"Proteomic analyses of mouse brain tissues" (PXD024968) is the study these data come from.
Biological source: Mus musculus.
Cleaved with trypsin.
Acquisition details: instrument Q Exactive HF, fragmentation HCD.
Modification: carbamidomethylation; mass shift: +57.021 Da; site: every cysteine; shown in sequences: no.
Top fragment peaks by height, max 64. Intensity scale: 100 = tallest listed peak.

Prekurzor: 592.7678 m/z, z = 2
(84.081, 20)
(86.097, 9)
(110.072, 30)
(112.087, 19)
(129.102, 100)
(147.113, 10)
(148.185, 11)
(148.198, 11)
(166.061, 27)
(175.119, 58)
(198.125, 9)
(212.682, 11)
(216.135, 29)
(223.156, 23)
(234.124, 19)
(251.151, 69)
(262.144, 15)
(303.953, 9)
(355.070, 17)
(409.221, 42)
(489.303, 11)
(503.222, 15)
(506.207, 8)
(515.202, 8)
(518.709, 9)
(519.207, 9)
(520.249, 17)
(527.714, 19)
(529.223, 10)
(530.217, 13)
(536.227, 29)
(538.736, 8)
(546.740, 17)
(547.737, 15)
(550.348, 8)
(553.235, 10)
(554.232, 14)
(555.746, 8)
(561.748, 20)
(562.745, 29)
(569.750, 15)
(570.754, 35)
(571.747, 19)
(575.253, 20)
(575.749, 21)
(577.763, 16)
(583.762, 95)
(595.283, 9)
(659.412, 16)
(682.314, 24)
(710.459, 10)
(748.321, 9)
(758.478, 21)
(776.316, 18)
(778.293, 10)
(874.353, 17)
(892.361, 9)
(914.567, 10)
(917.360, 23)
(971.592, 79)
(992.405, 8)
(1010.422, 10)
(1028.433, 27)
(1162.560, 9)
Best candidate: LHTESGEFSR with a sodium ion in place of a proton (+21.982 Da) (unlocalised)
Confidence: 90%
Taxon: Mus musculus | Neutral mass: 1183.521 Da
Fragment ions: y1 at 175.119 | y3 at 409.221 | y5 at 595.283 | y6 at 682.314 | y9++ at 536.227 | b2 at 251.151 | b4 at 503.222 | b7 at 776.316 | b9 at 1010.422 | y4-H2O at 520.249 | y8-NH3 at 917.360 | y9-NH3++ at 527.714 | b9-H2O at 992.405 | a2 at 223.156 | a7 at 748.321 | p-H2O++ at 583.762 | immonium L/I at 86.097 | immonium H at 110.072 | immonium R-NH3 at 112.087